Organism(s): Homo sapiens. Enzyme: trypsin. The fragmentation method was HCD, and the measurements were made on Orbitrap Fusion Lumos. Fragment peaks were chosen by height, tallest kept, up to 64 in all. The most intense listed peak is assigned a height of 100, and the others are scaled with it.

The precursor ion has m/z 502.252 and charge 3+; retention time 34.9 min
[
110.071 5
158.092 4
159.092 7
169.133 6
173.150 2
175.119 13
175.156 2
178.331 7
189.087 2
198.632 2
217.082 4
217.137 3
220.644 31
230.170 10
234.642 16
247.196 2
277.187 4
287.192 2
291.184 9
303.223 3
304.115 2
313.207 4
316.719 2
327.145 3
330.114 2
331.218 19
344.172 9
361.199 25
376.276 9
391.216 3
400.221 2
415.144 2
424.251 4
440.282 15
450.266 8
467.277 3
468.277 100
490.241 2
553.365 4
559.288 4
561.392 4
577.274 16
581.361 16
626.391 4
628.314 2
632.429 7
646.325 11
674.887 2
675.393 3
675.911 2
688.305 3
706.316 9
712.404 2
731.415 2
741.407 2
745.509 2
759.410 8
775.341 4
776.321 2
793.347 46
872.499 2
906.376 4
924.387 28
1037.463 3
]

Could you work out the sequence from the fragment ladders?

The precursor's neutral mass is 1503.734 Da, given m/z 502.252 and charge 3+.

The y ions, taken from the C-terminus, build up from water plus a proton (19.018):
y1 175.119: +156.101 = R
y2 361.199: +186.080 = W
y3 490.241: +129.042 = E
y4 577.274: +87.033 = S
y5 706.316: +129.042 = E
y6 793.347: +87.031 = S
y7 924.387: +131.040 = M
y8 1037.463: +113.076 = L/I
Gap from the last y ion to MH+: 467.28 = possibly H + T, after taking off the terminal +229.16 (order not shown)

b series, read from the N-terminus, beginning at a proton (1.007):
b1 331.218: +330.211 = T with the terminal +229.16
b2 468.277: +137.059 = H
b3 581.361: +113.084 = L/I
b4 712.404: +131.043 = M

Peptide matched to the spectrum: [TMT6plex]-THLMSESEWR, computed mass 1503.734 Da. Note that the steps do not separate L from I.

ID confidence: almost certain
Peak labels:
175.119 → y1
361.199 → y2
490.241 → y3
577.274 → y4
706.316 → y5
793.347 → y6
924.387 → y7
1037.463 → y8
331.218 → b1
468.277 → b2
234.642 → b2^2+
581.361 → b3
291.184 → b3^2+
712.404 → b4
400.221 → b5^2+
158.092 → y1-NH3
344.172 → y2-NH3
688.305 → y5-H2O
775.341 → y6-H2O
776.321 → y6-NH3
906.376 → y7-H2O
450.266 → b2-H2O
391.216 → b5-H2O^2+
303.223 → a1
440.282 → a2
553.365 → a3
189.087 → internal-SE-CO
217.082 → internal-SE
304.115 → internal-SES
110.071 → imm(H)
159.092 → imm(W)
230.170 → whole tag